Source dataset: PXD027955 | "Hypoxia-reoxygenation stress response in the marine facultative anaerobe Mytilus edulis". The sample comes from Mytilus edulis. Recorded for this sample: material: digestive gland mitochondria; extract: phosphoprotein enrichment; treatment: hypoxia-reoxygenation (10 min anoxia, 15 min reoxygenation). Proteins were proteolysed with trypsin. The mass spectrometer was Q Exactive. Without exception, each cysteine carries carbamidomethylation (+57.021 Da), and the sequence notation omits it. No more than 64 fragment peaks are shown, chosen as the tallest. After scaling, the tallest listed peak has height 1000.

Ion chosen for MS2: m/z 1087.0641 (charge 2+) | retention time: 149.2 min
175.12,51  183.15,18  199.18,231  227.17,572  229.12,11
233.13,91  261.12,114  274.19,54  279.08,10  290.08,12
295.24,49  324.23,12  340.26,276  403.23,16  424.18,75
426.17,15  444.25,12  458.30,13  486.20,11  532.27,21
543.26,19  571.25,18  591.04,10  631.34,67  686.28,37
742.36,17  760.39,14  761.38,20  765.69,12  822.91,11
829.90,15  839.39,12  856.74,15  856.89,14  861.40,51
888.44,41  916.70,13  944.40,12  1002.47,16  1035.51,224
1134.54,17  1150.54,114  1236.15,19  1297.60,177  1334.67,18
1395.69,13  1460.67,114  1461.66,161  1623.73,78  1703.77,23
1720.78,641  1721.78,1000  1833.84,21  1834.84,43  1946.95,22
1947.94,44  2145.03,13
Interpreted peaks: y1 (175.12) | y2 (274.19) | y3 (403.23) | y4 (532.27) | y5 (631.34) | y6 (760.39) | y7 (888.44) | y8 (1035.51) | y9 (1150.54) | y10 (1297.60) | y11 (1460.67) | y12 (1623.73) | y13 (1720.78) | y15 (1946.95) | b2 (227.17) | b3 (340.26) | y13-NH3 (1703.77) | a2 (199.18) | int. EV (229.12) | int. PY-CO (233.13) | int. PY (261.12) | int. LLP (324.23) | int. PYY (424.18) | int. YFD (426.17) | int. PYYF (571.25) | int. PYYFD (686.28) | y11 13C (1461.66) | y13 13C (1721.78) | y15 13C (1947.94)
Candidates, best first: {"ILLLPYYFDFQEVEEVR": "very high"}
Chemical formula: C105H153N21O29
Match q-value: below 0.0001
Taxon: Mytilus edulis
Order taken from the database: none